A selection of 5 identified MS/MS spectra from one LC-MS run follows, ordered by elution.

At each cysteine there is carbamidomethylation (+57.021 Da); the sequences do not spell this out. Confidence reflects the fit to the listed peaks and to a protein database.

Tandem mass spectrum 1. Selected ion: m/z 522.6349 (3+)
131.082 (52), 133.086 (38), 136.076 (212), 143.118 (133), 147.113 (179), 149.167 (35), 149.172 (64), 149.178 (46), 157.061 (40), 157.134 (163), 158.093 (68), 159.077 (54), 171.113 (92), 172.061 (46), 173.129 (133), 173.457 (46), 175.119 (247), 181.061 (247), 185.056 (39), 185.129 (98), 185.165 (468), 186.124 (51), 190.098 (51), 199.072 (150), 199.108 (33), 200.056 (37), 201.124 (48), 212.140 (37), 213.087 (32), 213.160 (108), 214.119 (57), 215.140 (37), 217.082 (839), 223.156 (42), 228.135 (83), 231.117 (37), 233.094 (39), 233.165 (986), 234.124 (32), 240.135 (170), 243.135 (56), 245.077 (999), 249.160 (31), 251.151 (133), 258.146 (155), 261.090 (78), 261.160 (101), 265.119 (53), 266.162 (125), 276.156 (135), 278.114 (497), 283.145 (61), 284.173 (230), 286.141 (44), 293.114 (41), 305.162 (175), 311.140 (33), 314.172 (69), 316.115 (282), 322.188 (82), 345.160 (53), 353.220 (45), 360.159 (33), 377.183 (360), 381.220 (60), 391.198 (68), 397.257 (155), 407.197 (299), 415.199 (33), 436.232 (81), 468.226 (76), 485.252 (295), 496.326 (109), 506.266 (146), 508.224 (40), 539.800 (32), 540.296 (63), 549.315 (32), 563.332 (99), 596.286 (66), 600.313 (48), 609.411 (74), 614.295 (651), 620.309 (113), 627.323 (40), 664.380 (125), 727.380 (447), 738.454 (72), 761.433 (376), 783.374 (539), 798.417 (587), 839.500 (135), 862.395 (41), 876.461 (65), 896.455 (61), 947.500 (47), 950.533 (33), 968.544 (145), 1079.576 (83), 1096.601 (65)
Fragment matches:
| m/z | ion |
|---|---|
| 147.113 | y1 +K |
| 284.173 | y2 +H |
| 397.257 | y3 +L |
| 496.326 | y4 +V |
| 609.411 | y5 +I |
| 738.454 | y6 +E |
| 839.500 | y7 +T |
| 968.544 | y8 +E |
| 1096.601 | y9 +Q |
| 213.160 | b2 +VI |
| 266.162 | y2-H2O |
| 950.533 | y8-H2O |
| 1079.576 | y9-NH3 |
| 539.800 | y9-H2O++ |
| 540.296 | y9-NH3++ |
| 353.220 | b4-H2O |
| 185.165 | a2 |
Possible identities:
1. VIGTVQETEIVLHK: 0.90
Probably co-isolated: DEAIEYFR, charge 2, m/z 521.75; its peaks: y1 175.119, b2 245.077, b3 316.115, y2 322.188, y3 485.252, y4 614.295, y5 727.380, y6 798.417

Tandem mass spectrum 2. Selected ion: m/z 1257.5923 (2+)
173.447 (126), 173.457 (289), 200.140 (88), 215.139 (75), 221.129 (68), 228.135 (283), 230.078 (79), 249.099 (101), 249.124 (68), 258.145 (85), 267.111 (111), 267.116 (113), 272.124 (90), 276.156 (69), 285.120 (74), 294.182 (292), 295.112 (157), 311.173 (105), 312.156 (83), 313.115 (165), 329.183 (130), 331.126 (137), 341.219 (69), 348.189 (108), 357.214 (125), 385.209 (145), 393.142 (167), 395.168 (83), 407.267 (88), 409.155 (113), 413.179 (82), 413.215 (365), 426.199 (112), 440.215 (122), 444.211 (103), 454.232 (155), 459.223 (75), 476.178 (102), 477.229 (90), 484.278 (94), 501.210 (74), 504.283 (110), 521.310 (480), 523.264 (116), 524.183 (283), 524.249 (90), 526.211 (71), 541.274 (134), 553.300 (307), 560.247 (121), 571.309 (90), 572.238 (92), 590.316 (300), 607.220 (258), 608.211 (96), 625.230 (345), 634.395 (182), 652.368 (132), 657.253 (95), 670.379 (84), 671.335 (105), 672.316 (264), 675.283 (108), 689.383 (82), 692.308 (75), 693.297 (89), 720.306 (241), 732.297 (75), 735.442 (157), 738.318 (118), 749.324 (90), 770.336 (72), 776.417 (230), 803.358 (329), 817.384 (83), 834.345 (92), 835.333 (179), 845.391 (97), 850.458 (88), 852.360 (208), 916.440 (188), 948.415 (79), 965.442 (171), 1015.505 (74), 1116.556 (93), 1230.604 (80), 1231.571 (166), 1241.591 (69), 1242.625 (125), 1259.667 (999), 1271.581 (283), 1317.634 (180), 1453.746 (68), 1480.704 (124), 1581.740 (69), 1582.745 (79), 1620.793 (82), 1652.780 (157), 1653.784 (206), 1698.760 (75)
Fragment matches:
| m/z | ion |
|---|---|
| 276.156 | y2 +EK |
| 413.215 | y3 +H |
| 541.274 | y4 +Q |
| 672.316 | y5 +M |
| 803.358 | y6 +M |
| 916.440 | y7 +I |
| 1015.505 | y8 +V |
| 1116.556 | y9 +T |
| 1230.604 | y10 +N |
| 1317.634 | y11 +S |
| 1480.704 | y12 +Y |
| 1581.740 | y13 +T |
| 1652.780 | y14 +A |
| 249.124 | b2 +FT |
| 692.308 | b8 |
| 749.324 | b9 +G |
| 258.145 | y2-H2O |
| 523.264 | y4-H2O |
| 524.249 | y4-NH3 |
| 560.247 | b7-H2O |
| 732.297 | b9-NH3 |
| 221.129 | a2 |
| 395.168 | QHE internal |
| 526.211 | MQHE internal |
| 1582.745 | y13 13C |
| 1653.784 | y14 13C |
Possible identities:
1. FTGSGGANGIATYSNTVIMMQHEK: 0.99

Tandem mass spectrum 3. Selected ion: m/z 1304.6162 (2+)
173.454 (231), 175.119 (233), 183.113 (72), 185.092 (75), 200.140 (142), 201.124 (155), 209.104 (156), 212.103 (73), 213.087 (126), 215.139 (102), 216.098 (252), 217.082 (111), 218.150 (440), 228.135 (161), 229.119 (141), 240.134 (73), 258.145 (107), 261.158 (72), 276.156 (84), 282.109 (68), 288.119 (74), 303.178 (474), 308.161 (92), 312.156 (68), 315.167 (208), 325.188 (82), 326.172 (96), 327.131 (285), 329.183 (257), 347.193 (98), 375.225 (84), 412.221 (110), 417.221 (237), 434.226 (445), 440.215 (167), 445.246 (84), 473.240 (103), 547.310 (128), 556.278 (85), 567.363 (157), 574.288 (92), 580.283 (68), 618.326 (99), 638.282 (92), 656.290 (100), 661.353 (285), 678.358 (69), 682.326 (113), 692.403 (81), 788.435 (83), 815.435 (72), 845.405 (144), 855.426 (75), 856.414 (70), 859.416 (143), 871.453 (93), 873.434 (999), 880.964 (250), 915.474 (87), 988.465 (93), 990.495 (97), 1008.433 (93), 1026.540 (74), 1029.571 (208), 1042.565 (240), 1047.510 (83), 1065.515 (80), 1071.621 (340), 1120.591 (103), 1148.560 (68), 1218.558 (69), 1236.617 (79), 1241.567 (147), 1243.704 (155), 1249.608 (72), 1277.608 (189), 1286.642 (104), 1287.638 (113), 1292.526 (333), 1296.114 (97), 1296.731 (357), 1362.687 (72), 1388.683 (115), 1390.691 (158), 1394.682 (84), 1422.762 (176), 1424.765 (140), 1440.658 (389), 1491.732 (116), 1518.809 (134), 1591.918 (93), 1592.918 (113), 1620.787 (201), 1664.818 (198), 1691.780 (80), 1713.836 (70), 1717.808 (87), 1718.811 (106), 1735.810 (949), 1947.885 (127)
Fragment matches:
| m/z | ion |
|---|---|
| 218.150 | y2 +AK |
| 347.193 | y3 +E |
| 434.226 | y4 +S |
| 547.310 | y5 +L |
| 661.353 | y6 +N |
| 873.434 | y8 +PD |
| 988.465 | y9 +D |
| 1218.558 | y11 +TE |
| 859.416 | y15++ |
| 213.087 | b2 +(pyro)-QT |
| 326.172 | b3 +L |
| 473.240 | b4 +F |
| 574.288 | b5 +T |
| 1047.510 | b9 |
| 1148.560 | b10 +T |
| 1277.608 | b11 +E |
| 1390.691 | b12 +L |
| 1491.732 | b13 +T |
| 1620.787 | b14 +E |
| 1735.810 | b15 +D |
| 1947.885 | b17 +PD |
| 200.140 | y2-H2O |
| 201.124 | y2-NH3 |
| 329.183 | y3-H2O |
| 855.426 | y8-H2O |
| 856.414 | y8-NH3 |
| 308.161 | b3-H2O |
| 556.278 | b5-H2O |
| 185.092 | a2 |
| 445.246 | a4 |
| 1249.608 | a11 |
| 1362.687 | a12 |
| 1296.114 | precursor-NH3++ |
| 288.119 | SEA internal |
| 315.167 | NLS internal |
| 327.131 | PDN internal |
| 440.215 | PDNL internal |
| 656.290 | PDNLSE internal |
Possible identities:
1. (pyro)-QTLFTTTDRTELTEDPDNLSEAK: 0.99

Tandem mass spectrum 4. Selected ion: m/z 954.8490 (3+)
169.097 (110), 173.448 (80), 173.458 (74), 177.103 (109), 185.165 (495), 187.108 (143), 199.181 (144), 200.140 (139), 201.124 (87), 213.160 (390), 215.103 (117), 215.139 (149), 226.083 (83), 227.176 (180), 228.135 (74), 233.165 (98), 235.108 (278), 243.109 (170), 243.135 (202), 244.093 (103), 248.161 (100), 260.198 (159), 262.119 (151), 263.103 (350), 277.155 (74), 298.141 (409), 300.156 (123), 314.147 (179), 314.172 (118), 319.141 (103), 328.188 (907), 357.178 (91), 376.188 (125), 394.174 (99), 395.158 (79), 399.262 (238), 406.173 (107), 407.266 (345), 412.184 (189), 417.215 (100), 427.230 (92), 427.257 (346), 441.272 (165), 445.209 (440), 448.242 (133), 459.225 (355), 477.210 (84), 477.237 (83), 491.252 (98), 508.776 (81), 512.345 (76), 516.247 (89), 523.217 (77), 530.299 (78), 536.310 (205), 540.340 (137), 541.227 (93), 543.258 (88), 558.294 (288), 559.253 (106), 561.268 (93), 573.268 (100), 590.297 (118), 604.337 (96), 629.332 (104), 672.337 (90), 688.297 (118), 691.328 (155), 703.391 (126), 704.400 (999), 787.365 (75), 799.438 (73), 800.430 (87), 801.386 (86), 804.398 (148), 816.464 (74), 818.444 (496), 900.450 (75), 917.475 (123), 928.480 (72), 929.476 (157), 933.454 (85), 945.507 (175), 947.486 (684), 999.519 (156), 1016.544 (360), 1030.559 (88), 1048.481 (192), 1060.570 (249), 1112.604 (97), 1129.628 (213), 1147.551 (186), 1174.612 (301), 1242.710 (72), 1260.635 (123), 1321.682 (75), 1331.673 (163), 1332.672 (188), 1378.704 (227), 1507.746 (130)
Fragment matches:
| m/z | ion |
|---|---|
| 260.198 | y2 +IK |
| 407.266 | y3 +F |
| 536.310 | y4 +E |
| 704.400 | y6 +PA |
| 818.444 | y7 +N |
| 947.486 | y8 +E |
| 1060.570 | y9 +I |
| 1174.612 | y10 +N |
| 1321.682 | y11 +F |
| 1378.704 | y12 +G |
| 1507.746 | y13 +E |
| 213.160 | b2 +LV |
| 328.188 | b3 +D |
| 427.257 | b4 +V |
| 540.340 | b5 +L |
| 945.507 | b8 +YNQ |
| 1016.544 | b9 +A |
| 1129.628 | b10 +L |
| 1242.710 | b11 +L |
| 929.476 | y8-H2O |
| 799.438 | b7-H2O |
| 928.480 | b8-NH3 |
| 999.519 | b9-NH3 |
| 1112.604 | b10-NH3 |
| 185.165 | a2 |
| 399.262 | a4 |
| 512.345 | a5 |
| 169.097 | PA internal |
| 187.108 | VD-CO internal |
| 199.181 | LL-CO internal |
| 200.140 | NI-CO internal |
| 215.103 | VD internal |
| 215.139 | LE-CO internal |
| 226.083 | EN-H2O internal |
| 227.176 | LL internal |
| 228.135 | NI internal |
| 243.109 | NQ internal |
| 243.135 | LE internal |
| 244.093 | EN internal |
| 262.119 | FN internal |
| 277.155 | LY internal |
| 298.141 | PAE internal |
| 300.156 | LEG internal |
| 314.147 | NQA internal |
| 314.172 | VDV internal |
| 319.141 | GFN internal |
| 357.178 | NIE internal |
| 406.173 | YNQ internal |
| 412.184 | ENPA internal |
| 427.230 | NQAL internal |
| 445.209 | PAEF internal |
| 477.210 | YNQA internal |
| 491.252 | DVLY internal |
| 558.294 | PAEFI internal |
Possible identities:
1. LVDVLYNQALLLEGFNIENPAEFIK: 0.99
Probably co-isolated: DFITVALVDEINEAETK, charge 2, m/z 953.99; its peaks: y2 248.161, b2 263.103, b3 376.188, y4 448.242, b4 477.237, y6 691.328, y8 933.454, y9 1048.481, y10 1147.551, y11 1260.635, y12 1331.673

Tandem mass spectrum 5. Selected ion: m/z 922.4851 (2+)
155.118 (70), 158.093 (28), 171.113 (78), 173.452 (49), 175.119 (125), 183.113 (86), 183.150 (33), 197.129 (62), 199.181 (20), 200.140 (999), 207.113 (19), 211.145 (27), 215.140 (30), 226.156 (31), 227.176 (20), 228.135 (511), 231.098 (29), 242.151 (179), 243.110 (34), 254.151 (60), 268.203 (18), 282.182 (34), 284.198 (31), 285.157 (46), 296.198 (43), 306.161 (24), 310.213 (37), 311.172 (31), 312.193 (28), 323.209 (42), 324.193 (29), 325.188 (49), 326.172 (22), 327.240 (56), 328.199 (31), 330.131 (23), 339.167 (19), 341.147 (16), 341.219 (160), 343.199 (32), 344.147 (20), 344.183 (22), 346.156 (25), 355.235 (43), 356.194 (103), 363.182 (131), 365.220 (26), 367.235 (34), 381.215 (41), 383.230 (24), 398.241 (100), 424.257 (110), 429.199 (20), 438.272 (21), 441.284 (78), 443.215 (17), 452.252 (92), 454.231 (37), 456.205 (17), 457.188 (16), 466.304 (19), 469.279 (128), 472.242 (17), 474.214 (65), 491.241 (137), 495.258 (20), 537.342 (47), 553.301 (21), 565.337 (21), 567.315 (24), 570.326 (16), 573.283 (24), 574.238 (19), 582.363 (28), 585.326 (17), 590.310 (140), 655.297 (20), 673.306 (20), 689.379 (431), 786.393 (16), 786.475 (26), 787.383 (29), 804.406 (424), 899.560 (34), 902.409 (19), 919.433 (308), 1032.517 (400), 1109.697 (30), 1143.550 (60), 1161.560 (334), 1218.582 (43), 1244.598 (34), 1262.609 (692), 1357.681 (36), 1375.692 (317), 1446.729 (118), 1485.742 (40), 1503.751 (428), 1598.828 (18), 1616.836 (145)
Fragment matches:
| m/z | ion |
|---|---|
| 175.119 | y1 +R |
| 306.161 | y2 +M |
| 363.182 | y3 +G |
| 491.241 | y4 +Q |
| 590.310 | y5 +V |
| 689.379 | y6 +V |
| 804.406 | y7 +D |
| 919.433 | y8 +D |
| 1032.517 | y9 +L |
| 1161.560 | y10 +E |
| 1262.609 | y11 +T |
| 1375.692 | y12 +L |
| 1446.729 | y13 +A |
| 1503.751 | y14 +G |
| 1616.836 | y15 +L |
| 228.135 | b2 +NI |
| 341.219 | b3 +L |
| 398.241 | b4 +G |
| 469.279 | b5 +A |
| 582.363 | b6 +L |
| 158.093 | y1-NH3 |
| 346.156 | y3-NH3 |
| 474.214 | y4-NH3 |
| 573.283 | y5-NH3 |
| 786.393 | y7-H2O |
| 787.383 | y7-NH3 |
| 902.409 | y8-NH3 |
| 1143.550 | y10-H2O |
| 1244.598 | y11-H2O |
| 1357.681 | y12-H2O |
| 1485.742 | y14-H2O |
| 1598.828 | y15-H2O |
| 323.209 | b3-H2O |
| 324.193 | b3-NH3 |
| 381.215 | b4-NH3 |
| 452.252 | b5-NH3 |
| 565.337 | b6-NH3 |
| 200.140 | a2 |
| 441.284 | a5 |
| 171.113 | LG internal |
| 197.129 | LT-H2O internal |
| 199.181 | IL-CO internal |
| 215.140 | LT internal |
| 227.176 | IL internal |
| 231.098 | TE internal |
| 242.151 | LGA internal |
| 284.198 | ILG internal |
| 285.157 | VQG internal |
| 326.172 | LTE-H2O internal |
| 330.131 | DDV internal |
| 343.199 | GALT internal |
| 344.147 | LDD internal |
| 344.183 | LTE internal |
| 355.235 | ILGA internal |
| 429.199 | DDVV internal |
| 443.215 | LDDV internal |
Possible identities:
1. NILGALTELDDVVQGMR: 0.99

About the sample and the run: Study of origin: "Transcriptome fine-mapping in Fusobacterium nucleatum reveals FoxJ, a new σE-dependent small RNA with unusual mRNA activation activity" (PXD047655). The sample under study is from Fusobacterium nucleatum subsp. nucleatum ATCC 23726. Experimental condition: strain: ATCC 23726; material: cells; genome: NZ_CP028109.1. The proteins had been digested by trypsin. Fragmentation was carried out by HCD, with Orbitrap Fusion as the instrument.